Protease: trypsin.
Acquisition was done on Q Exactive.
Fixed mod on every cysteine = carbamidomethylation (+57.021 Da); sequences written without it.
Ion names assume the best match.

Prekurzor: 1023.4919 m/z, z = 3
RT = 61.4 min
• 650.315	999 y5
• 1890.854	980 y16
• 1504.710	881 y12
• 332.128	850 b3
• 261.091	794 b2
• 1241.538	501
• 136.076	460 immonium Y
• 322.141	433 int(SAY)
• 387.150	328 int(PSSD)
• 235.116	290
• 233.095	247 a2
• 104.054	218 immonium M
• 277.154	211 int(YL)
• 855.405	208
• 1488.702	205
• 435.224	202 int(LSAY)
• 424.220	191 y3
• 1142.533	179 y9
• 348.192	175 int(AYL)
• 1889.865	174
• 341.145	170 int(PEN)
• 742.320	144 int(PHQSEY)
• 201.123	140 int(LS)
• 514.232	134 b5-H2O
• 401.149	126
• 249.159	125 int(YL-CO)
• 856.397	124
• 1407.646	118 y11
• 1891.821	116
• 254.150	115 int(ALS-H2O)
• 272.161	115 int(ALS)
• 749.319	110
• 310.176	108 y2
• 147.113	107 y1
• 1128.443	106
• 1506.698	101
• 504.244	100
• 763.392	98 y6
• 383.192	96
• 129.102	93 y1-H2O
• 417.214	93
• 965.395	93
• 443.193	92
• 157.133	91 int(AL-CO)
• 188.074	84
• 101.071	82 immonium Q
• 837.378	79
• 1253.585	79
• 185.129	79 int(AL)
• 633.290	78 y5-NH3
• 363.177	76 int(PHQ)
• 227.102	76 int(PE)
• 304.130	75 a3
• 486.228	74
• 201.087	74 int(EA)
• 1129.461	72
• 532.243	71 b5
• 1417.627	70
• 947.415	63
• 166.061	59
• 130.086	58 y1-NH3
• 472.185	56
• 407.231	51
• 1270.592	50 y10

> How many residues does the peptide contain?
Peptide length = 27 residues.

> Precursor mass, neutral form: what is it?
Take the m/z, subtract 1.00728, multiply what remains by 3, and you get 3067.454 Da.

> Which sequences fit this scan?
MEALSLSAYLVPSSDPHQSEYLPENYK [confident, 99%]

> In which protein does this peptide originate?
Peptidase, M24 (TPE_1651, S6A0D7, Treponema pedis), residues 18 to 44.